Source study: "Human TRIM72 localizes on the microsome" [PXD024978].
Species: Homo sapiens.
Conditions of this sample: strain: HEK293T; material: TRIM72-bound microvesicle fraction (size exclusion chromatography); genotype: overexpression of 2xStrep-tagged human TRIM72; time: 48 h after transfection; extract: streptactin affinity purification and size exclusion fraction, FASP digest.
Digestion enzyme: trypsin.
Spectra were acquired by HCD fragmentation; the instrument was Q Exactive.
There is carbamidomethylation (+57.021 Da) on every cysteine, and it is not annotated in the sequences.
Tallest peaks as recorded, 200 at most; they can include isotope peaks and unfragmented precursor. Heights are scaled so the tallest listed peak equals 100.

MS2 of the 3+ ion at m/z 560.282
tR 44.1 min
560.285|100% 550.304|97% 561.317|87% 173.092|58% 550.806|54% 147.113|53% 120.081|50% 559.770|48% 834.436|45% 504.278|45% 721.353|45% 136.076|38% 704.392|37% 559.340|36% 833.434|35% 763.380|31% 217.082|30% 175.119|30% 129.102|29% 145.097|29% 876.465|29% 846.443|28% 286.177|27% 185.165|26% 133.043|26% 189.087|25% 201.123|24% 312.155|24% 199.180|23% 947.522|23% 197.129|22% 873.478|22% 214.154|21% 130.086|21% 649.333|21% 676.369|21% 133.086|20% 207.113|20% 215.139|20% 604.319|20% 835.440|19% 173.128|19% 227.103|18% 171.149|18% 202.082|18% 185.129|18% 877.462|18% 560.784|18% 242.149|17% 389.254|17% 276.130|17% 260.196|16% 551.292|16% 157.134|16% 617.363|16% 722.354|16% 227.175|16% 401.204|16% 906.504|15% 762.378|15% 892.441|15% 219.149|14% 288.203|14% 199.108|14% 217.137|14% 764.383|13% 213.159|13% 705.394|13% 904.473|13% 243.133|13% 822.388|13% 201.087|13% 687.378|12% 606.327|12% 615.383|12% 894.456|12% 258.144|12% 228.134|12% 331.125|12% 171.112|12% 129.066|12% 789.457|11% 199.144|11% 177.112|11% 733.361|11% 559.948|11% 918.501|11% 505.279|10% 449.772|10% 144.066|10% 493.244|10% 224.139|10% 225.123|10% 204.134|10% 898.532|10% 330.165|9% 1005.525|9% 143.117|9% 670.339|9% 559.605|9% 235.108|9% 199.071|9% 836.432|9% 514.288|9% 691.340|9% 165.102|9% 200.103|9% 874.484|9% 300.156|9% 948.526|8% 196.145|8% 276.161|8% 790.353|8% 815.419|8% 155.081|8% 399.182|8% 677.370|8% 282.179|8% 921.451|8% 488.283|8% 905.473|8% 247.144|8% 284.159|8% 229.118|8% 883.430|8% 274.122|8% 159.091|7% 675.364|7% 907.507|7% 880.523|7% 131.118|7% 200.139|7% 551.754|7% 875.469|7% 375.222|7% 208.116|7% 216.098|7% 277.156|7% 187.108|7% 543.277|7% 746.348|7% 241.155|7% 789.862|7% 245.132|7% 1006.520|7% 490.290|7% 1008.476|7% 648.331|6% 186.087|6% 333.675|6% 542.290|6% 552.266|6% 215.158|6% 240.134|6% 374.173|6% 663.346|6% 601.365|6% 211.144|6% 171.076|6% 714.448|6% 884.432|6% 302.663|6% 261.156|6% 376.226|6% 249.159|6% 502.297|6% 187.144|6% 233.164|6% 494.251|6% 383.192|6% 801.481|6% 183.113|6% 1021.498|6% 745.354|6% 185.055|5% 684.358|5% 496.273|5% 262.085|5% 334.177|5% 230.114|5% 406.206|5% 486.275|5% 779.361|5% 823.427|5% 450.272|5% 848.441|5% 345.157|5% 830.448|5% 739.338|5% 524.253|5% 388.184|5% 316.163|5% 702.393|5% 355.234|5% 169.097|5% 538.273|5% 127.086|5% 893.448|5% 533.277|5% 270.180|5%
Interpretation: DTIALCTAESIDTLR
Confidence in the match: 0.99
Modifications: only the fixed ones; Calculated monoisotopic mass: 1677.8244 Da; Bond coverage: 13 of 14; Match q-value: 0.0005; Precursor neutral mass: 1677.824 Da; Stretches of unproven order: D1-T2
Matched peaks: 560.29 -> parent³⁺; 504.28 -> y4; 704.39 -> y6; 833.43 -> y7; 217.08 -> b2; 175.12 -> y1; 133.04 -> imm. C(cam); 189.09 -> a2; 312.16 -> b3-H2O; 389.25 -> y3; 617.36 -> y5; 401.20 -> b4; 288.20 -> y2; 705.39 -> y6 isotope; 904.47 -> y8; 505.28 -> y4 isotope; 330.17 -> b3; 1005.53 -> y9; 199.07 -> b2-H2O; 514.29 -> b5; 815.42 -> y7-H2O; 905.47 -> y8 isotope; 1006.52 -> y9 isotope; 383.19 -> b4-H2O; 496.27 -> b5-H2O